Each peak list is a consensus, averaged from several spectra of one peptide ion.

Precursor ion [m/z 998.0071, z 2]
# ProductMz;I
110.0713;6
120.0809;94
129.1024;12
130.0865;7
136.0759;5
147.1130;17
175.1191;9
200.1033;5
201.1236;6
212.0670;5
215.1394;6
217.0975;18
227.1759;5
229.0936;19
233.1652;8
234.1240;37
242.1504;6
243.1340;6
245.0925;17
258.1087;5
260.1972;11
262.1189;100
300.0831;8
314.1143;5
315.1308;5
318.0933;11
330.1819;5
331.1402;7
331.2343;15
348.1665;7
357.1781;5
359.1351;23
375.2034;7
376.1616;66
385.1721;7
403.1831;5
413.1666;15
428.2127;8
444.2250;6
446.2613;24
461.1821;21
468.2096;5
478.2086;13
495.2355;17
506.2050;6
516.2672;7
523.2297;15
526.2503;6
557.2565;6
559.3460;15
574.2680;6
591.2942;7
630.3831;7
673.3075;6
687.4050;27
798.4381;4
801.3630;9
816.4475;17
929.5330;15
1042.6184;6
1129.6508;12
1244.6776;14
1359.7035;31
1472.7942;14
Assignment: FNNFIN[+0.9840]DSLLEGAIDALK
Estimated probability: 99%
Formula: C90H139N21O30
Calculated monoisotopic mass: 1993.9997 Da
Matched intensity: 78%
Cleavages seen: 16 of 17
Protein: 6,7-dimethyl-8-ribityllumazine synthase (ribE, P61714)
Location: 22-39
Taxon: Escherichia coli
Fragment annotation:
imm(F) 120.0809
y1-H2O+ 129.1024
y1-NH3+ 130.0865
y1+ 147.1130
int. SL 201.1236
int. LE-CO 215.1394
int. LL 227.1759
int. NN 229.0936
a2+ 234.1240
int. GAI 242.1504
int. LE 243.1340
b2-NH3+ 245.0925
int. EGA 258.1087
y2+ 260.1972
b2+ 262.1189
int. N[+0.9840]DS-H2O 300.0831
int. N[+0.9840]DS 318.0933
y3+ 331.2343
a3+ 348.1665
int. GAID 357.1781
b3-NH3+ 359.1351
int. NFI 375.2034
b3+ 376.1616
y4+ 446.2613
a4+ 495.2355
b4-NH3+ 506.2050
b4+ 523.2297
y5+ 559.3460
y6+ 630.3831
y7+ 687.4050
y8-H2O+ 798.4381
y8+ 816.4475
y9+ 929.5330
y10+ 1042.6184
y11+ 1129.6508
y12+ 1244.6776
y13+ 1359.7035
y14+ 1472.7942

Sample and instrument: This one is from Escherichia coli. The data were collected using HCD fragmentation.